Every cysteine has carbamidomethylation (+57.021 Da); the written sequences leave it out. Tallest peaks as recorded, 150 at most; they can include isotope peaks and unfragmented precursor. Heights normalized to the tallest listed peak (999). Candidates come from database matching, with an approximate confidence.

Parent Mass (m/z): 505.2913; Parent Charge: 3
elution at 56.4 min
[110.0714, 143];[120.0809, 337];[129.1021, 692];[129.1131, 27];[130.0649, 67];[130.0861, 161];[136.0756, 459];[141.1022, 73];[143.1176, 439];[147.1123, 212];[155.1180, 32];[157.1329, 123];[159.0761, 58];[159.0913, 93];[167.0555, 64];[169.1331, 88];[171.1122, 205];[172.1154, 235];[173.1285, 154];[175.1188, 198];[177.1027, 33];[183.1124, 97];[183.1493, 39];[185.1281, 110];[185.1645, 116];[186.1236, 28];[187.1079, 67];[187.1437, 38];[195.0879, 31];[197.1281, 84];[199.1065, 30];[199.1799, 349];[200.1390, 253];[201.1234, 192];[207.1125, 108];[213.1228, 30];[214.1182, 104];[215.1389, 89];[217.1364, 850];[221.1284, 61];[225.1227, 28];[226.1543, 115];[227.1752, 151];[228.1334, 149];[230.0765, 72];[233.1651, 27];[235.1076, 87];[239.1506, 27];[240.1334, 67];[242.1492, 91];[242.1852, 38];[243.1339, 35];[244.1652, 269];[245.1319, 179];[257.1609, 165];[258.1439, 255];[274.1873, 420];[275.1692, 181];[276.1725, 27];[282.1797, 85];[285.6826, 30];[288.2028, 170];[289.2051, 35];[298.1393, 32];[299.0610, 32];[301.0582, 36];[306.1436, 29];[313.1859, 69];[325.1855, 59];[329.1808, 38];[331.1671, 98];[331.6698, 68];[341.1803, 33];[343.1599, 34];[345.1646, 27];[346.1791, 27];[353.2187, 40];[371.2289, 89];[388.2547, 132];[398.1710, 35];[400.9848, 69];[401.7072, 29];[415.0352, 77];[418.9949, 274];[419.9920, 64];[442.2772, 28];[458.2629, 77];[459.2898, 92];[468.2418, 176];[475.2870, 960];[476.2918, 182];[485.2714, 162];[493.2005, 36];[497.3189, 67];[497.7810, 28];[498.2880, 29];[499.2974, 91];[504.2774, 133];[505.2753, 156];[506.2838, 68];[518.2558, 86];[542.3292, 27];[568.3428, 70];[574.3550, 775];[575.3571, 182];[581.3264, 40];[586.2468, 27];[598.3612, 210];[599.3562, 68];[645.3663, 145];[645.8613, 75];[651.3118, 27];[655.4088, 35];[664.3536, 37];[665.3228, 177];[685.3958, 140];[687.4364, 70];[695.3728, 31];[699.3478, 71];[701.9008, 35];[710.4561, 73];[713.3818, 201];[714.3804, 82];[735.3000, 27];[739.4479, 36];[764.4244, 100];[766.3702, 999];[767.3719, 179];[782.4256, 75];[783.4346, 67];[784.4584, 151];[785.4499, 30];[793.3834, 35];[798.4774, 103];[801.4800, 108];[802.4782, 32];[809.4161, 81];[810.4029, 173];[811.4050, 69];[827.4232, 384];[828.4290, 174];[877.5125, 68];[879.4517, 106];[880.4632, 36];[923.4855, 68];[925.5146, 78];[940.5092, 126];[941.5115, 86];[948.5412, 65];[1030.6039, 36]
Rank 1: KIENLDNLVSLQK 99%
Molecular formula: C66H116N18O22
Monoisotopic mass: 1512.8512 Da
Error: +0.6 ppm
Explained intensity: 35%
Bonds covered: 11 of 12
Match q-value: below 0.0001
Order not shown by the fragments: K1-I2
Annotation: y1-H2O (129.1021), y1-NH3 (130.0861), y1 (147.1123), b2 (242.1852), y2-H2O (257.1609), y2-NH3 (258.1439), y2 (275.1692), y2 iso1 (276.1725), SLQ internal (329.1808), NLD internal (343.1599), b3-H2O (353.2187), b3 (371.2289), y3 (388.2547), y4-NH3 (458.2629), b4-NH3 (468.2418), y4 (475.2870), y4 iso1 (476.2918), b4 (485.2714), y5 (574.3550), y5 iso1 (575.3571), b5-NH3 (581.3264), b5 (598.3612), y6 (687.4364), b6-H2O (695.3728), b6 (713.3818), b6 iso1 (714.3804), y7-NH3 (784.4584), y7 (801.4800), y7 iso1 (802.4782), b7-H2O (809.4161), b7-NH3 (810.4029), b7-NH3 iso1 (811.4050), b7 (827.4232), b7 iso1 (828.4290), b8-NH3 (923.4855), b8 (940.5092), b8 iso1 (941.5115)

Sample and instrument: The analysed material came from Nasonia vitripennis. The protein sample was treated with trypsin for digestion. Instrument for these spectra: Q Exactive HF.